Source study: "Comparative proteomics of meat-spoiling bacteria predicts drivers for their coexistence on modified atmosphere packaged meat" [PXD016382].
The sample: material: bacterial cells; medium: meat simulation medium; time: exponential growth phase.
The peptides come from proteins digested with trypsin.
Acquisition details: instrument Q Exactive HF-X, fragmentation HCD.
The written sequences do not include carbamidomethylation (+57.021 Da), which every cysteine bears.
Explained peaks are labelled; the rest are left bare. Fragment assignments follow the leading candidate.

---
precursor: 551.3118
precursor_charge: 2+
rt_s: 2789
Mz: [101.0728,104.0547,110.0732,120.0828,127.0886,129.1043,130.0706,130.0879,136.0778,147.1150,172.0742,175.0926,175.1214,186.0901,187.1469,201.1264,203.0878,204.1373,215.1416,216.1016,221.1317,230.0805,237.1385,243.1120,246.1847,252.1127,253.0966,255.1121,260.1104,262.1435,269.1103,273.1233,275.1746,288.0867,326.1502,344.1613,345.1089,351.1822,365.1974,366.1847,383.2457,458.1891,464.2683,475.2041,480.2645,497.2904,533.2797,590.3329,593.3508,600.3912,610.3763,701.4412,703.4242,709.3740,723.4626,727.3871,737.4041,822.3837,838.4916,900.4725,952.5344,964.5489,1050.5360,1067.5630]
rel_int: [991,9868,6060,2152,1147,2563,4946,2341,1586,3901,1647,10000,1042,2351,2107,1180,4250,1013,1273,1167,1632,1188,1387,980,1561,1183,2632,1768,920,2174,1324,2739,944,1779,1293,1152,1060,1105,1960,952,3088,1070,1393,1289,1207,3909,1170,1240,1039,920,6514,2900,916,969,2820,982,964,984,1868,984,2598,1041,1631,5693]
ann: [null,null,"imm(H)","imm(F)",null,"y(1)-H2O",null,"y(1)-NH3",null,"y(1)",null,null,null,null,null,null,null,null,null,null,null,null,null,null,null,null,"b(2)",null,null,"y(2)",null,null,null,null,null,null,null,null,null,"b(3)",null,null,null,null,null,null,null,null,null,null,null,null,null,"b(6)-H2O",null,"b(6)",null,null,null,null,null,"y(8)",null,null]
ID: HDIITFIDK
Est. probability: 90%
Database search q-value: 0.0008
Organism: Brochothrix thermosphacta
Likely interfering peptide: MAGNTLDNDILNHVK (3+, m/z 552.29): b(2) 203.09, y(2) 246.18, b(3) 260.11, y(3) 383.25, b(5) 475.20, y(4) 497.29, y(5) 610.38, y(6) 723.46, y(7) 838.49, y(8) 952.53, y(9) 1067.56